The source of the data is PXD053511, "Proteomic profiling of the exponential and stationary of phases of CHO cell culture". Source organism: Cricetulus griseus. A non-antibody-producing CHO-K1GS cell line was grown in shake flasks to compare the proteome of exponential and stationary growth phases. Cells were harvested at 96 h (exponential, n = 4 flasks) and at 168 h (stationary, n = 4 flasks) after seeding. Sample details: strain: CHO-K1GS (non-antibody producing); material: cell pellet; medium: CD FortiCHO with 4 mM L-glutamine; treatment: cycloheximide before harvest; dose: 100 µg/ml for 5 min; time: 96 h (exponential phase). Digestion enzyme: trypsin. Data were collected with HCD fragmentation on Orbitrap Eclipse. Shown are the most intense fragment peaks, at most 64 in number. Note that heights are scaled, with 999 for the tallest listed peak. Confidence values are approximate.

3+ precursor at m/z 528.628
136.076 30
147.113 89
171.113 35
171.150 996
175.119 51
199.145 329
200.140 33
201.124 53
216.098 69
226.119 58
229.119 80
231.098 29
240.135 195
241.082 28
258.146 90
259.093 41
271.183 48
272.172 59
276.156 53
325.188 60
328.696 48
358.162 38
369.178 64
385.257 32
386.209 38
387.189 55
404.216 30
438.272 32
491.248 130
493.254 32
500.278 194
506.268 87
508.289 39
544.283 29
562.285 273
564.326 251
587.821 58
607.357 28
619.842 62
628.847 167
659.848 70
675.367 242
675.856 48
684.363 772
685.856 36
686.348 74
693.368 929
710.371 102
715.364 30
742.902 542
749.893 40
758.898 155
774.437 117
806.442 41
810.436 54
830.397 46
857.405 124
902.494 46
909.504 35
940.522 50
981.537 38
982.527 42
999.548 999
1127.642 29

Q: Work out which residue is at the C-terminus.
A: Lysine, written K.

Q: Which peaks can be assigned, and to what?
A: 147.113 (y1), 171.150 (a2), 199.145 (b2), 201.124 (internal VE-CO), 216.098 (internal SQ), 226.119 (internal PQ), 229.119 (internal VE), 231.098 (internal EE-CO), 241.082 (internal EE-H2O), 258.146 (y2-H2O), 259.093 (internal EE), 276.156 (y2), 325.188 (internal PQV), 358.162 (internal VEE), 386.209 (y3-H2O), 387.189 (y3-NH3), 404.216 (y3), 438.272 (internal PQVI), 491.248 (y4), 500.278 (y9 2+), 562.285 (y5), 564.326 (y10 2+), 619.842 (y11-H2O 2+), 628.847 (y11 2+), 675.367 (y6), 684.363 (y12-H2O 2+), 693.368 (y12 2+), 742.902 (y13 2+), 774.437 (y7), 810.436 (b7), 902.494 (y8), 909.504 (b8), 981.537 (y9-H2O), 982.527 (y9-NH3), 999.548 (y9), 1127.642 (y10)

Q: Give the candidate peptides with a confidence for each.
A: VVEEKPQVIASQEK
Posterior probability: 0.99

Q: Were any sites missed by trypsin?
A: No, none.

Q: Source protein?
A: Apoptotic chromatin condensation inducer in the nucleus (Acin1, A0A9J7F2V6), residues 321 to 334 (shared; other genes: 1).